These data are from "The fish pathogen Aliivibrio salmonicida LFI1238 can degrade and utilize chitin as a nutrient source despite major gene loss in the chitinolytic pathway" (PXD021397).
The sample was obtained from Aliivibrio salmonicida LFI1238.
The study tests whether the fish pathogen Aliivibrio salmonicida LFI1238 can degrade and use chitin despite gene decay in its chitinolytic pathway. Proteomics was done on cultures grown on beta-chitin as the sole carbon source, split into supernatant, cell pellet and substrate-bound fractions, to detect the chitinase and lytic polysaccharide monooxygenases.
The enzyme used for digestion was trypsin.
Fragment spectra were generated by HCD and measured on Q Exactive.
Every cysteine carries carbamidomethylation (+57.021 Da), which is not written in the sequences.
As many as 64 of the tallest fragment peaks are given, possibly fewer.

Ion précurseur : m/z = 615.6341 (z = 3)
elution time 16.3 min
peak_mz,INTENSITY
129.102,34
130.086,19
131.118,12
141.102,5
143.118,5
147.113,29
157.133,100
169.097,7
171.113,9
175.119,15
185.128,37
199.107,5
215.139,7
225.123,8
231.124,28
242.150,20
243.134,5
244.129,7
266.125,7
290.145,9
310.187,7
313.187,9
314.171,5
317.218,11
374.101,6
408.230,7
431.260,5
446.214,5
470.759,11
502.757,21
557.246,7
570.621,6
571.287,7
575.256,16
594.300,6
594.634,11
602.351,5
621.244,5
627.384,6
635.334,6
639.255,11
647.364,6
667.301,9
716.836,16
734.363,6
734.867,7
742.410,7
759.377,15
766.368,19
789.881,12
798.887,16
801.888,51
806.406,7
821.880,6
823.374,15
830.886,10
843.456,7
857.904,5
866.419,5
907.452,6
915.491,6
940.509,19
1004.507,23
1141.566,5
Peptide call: ALEM[+15.9949]DKHPTDM[+15.9949]LNGIK [high]
Modified residues: oxidation on M4 and oxidation on M11
Chemical formula: C77H129N21O27S2
Theoretical neutral mass: 1843.8808 Da
Mass error: -0.2 ppm
Matched intensity: 62%
Backbone bonds with an ion: 10 of 15
Protein's organism: Aliivibrio salmonicida
Residues whose order the peaks leave open: A1-L2, M4-D5, D10-L12, G14-I15
Peak identities: 129.102 (y1-18), 130.086 (y1-17), 143.118 (internal GI-28), 147.113 (y1), 157.133 (a2), 171.113 (internal GI), 185.128 (b2), 199.107 (internal PT), 215.139 (internal LE-28), 225.123 (internal LE-18), 243.134 (internal LE), 244.129 (internal DK), 314.171 (b3), 317.218 (y3), 431.260 (y4), 470.759 (y9-64^2), 502.757 (y9^2), 571.287 (y10^2), 594.300 (parent-64^3), 594.634 (parent-64^3+i), 627.384 (y6-64), 635.334 (y11^2), 734.363 (y13-64^2), 734.867 (y13-64^2+i), 742.410 (y7-64), 766.368 (y13^2), 798.887 (y14-64^2), 806.406 (y7), 821.880 (y14-18^2), 823.374 (b7-18), 830.886 (y14^2), 843.456 (y8-64), 907.452 (y8), 940.509 (y9-64), 1004.507 (y9), 1141.566 (y10)